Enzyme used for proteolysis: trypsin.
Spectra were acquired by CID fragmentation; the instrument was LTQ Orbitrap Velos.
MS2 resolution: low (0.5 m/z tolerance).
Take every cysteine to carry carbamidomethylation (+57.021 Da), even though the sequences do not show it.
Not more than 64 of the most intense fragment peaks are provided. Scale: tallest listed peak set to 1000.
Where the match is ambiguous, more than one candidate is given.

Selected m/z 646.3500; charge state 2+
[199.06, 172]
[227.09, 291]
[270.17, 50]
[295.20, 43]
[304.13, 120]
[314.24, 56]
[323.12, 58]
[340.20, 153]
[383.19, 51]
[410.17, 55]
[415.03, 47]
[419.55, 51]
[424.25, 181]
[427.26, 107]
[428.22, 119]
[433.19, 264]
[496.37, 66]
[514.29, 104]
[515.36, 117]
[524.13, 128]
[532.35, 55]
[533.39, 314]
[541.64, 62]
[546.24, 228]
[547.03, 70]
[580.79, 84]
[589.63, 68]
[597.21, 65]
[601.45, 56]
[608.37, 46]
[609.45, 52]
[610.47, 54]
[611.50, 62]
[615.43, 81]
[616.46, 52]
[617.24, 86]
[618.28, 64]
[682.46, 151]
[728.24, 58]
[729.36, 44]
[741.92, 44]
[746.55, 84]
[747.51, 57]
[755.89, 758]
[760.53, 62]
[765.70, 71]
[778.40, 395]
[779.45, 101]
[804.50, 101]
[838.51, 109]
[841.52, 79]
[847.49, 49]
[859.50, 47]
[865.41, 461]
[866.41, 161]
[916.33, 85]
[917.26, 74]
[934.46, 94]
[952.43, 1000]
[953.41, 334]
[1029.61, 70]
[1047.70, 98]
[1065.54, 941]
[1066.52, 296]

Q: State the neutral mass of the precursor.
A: 1290.685 Da; that is (m/z − 1.00728) times 2.

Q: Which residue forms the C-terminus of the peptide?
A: Arginine, symbol R.

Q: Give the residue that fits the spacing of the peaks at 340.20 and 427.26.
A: Between the peaks lies a gap of 87.06, matching serine (S), for which the residue mass is 87.03.

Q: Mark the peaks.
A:
* 304.13 = y2+
* 433.19 = y3+
* 546.24 = y4+
* 778.40 = y6+
* 865.41 = y7+
* 952.43 = y8+
* 1065.54 = y9+
* 533.39 = y9++
* 227.09 = b2+
* 340.20 = b3+
* 427.26 = b4+
* 514.29 = b5+
* 859.50 = b8+
* 847.49 = y7-H2O+
* 424.25 = y7-H2O++
* 934.46 = y8-H2O+
* 580.79 = y10-H2O++
* 496.37 = b5-H2O+
* 841.52 = b8-H2O+
* 199.06 = a2+
* 779.45 = y6+ iso1
* 866.41 = y7+ iso1
* 953.41 = y8+ iso1
* 1066.52 = y9+ iso1

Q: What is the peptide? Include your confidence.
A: ILISSMTIEER
Estimated probability: 99%

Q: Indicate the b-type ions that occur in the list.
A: b2, b3, b4, b5 and b8.